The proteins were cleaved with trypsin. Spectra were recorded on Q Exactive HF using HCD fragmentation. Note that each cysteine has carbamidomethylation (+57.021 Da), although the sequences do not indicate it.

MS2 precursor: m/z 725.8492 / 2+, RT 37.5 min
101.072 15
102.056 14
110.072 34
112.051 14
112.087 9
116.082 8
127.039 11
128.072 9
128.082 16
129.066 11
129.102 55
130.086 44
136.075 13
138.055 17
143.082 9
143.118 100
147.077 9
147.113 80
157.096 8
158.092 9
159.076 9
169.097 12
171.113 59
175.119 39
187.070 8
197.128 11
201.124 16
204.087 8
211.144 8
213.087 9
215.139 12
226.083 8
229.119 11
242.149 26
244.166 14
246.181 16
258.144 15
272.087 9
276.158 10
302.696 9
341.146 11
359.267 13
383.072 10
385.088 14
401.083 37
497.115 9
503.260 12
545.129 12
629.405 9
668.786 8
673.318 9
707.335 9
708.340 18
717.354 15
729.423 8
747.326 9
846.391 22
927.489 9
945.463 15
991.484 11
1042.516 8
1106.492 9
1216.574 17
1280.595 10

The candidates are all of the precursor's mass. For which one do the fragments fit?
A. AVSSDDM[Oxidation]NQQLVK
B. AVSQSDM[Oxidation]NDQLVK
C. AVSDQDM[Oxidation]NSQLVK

Option A.

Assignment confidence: near certain
What each peak is: 101.072: imm. Q; 129.102: y1-H2O+; 130.086: y1-NH3+; 143.118: a2+; 147.113: y1+; 171.113: b2+; 246.181: y2+; 258.144: b3+; 359.267: y3+; 729.423: y6+; 927.489: y8-CH4SO+; 991.484: y8+; 1042.516: y9-CH4SO+; 1216.574: y11-CH4SO+; 1280.595: y11+
Likely also present: QLQHVVEDAQER (2+), giving 175.119: y1+; 242.149: b2+; 503.260: y4+; 747.326: y6+; 846.391: y7+; 945.463: y8+